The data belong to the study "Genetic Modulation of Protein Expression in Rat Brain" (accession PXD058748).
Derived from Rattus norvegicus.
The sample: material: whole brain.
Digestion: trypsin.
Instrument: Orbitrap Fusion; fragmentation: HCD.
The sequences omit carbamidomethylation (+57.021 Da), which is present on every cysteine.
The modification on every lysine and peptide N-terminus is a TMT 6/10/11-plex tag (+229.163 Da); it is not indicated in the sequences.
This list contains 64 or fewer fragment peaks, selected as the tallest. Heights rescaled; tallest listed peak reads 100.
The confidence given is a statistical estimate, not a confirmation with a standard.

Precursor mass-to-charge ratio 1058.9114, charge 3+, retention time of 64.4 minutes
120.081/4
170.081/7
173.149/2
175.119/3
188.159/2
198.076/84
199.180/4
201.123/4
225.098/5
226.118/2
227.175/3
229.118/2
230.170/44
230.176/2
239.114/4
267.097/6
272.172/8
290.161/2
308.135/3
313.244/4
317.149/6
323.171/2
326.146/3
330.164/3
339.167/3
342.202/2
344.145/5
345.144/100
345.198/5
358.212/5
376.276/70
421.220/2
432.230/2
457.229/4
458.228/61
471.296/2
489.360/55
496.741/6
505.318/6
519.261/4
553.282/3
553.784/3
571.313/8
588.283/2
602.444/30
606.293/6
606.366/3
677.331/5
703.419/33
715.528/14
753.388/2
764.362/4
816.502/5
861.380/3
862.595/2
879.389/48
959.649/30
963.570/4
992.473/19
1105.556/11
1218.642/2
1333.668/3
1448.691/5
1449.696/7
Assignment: DSSSASDILLDDIVLTHSLFLPTEK
How sure: firm, 99%
Next best: none in contention
Elemental formula: C136[13C]8H234N30[15N]2O47
Calculated monoisotopic mass: 3173.7113 Da
Cleavages seen: 18 of 24
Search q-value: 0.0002
Residues whose order the peaks leave open: I13-L19
Peak assignments: imm. F (120.08), intact tag (230.17), internal THS-18 (308.14), internal THS (326.15), internal DIL (342.20), internal LDD (344.15), b1 (345.20), internal FLP (358.21), y1 (376.28), b2 (432.23), internal LLDD (457.23), internal LFLP (471.30), y2 (505.32), b3 (519.26), b4-18 (588.28), b4 (606.29), y3 (606.37), b5 (677.33), y4 (703.42), b6 (764.36), y5 (816.50), b7-18 (861.38), b7 (879.39), y6 (963.57), b8 (992.47), b9 (1105.56), b10 (1218.64), b11 (1333.67), b12 (1448.69), b12 isotope (1449.70)